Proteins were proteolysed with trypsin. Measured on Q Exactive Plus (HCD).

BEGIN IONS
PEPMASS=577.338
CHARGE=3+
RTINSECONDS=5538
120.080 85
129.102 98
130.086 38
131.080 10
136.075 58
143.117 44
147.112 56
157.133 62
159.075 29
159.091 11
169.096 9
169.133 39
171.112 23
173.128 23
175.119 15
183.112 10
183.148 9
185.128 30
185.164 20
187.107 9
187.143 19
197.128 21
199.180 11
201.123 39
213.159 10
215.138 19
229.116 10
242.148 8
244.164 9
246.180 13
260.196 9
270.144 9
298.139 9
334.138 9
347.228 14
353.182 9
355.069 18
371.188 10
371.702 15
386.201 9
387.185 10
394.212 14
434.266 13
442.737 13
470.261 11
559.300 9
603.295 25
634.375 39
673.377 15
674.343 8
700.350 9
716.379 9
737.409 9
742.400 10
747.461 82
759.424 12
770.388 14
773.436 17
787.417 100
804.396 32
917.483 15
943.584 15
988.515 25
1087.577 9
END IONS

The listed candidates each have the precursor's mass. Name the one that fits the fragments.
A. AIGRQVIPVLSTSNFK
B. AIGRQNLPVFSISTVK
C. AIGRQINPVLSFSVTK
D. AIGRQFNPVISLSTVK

Chosen: D (AIGRQFNPVISLSTVK).

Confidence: 99%
Ion assignments: immonium F (120.080); y1-H2O (129.102); y1-NH3 (130.086); int. IG-CO (143.117); y1 (147.112); a2 (157.133); int. PV-CO (169.133); int. IG (171.112); int. IS-CO (173.128); int. IS-H2O (183.112); b2 (185.128); int. VI-CO (185.164); int. PV (197.128); int. IS (201.123); int. VI (213.159); b3 (242.148); y2 (246.180); y3 (347.228); b7(2+) (394.212); y4 (434.266); b8(2+) (442.737); y6 (634.375); b6 (673.377); y7 (747.461); a7 (759.424); b7-NH3 (770.388); y14(2+) (773.436); b7 (787.417); y9 (943.584)